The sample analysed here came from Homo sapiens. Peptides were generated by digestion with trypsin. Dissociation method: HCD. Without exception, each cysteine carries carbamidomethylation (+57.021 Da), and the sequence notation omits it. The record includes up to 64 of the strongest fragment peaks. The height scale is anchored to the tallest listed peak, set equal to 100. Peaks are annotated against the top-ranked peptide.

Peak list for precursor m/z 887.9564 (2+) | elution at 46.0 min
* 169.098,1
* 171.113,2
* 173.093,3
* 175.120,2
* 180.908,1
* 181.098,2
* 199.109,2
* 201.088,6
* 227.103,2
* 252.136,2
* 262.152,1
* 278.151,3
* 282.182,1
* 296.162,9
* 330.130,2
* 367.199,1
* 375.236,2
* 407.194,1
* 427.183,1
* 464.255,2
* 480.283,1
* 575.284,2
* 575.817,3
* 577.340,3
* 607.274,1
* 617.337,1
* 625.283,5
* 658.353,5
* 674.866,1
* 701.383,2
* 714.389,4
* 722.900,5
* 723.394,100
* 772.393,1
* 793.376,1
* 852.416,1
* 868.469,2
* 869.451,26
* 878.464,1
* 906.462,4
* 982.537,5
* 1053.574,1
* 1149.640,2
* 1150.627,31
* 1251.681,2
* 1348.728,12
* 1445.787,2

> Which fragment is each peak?
175.120 (y1 +R); 262.152 (y2 +S); 375.236 (y3 +L); 658.353 (y6 +PGQ[+0.9840]); 772.393 (y7 +N); 869.451 (y8 +P); 982.537 (y9 +L); 1053.574 (y10 +A); 1150.627 (y11 +P); 575.817 (y11^2); 1251.681 (y12 +T); 1348.728 (y13 +P); 674.866 (y13^2); 1445.787 (y14 +P); 723.394 (y14^2); 201.088 (b2 +AE); 330.130 (b3 +E); 427.183 (b4 +P); 625.283 (b6 +PT); 793.376 (b8 +PA); 906.462 (b9 +L); 852.416 (y8-NH3); 617.337 (y12-H2O^2); 714.389 (y14-H2O^2); 607.274 (b6-H2O); 173.093 (a2); 878.464 (a9); 169.098 (internal PA); 171.113 (internal PT-CO); 181.098 (internal PT-H2O); 199.109 (internal PT); 227.103 (internal EP); 278.151 (internal PPT-H2O); 282.182 (internal PAL); 296.162 (internal PPT); 367.199 (internal PTPA); 464.255 (internal PPTPA); 480.283 (internal PTPAL); 577.340 (internal PPTPAL)

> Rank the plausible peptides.
AEEPPTPALPNPGQ[+0.9840]LSR 0.98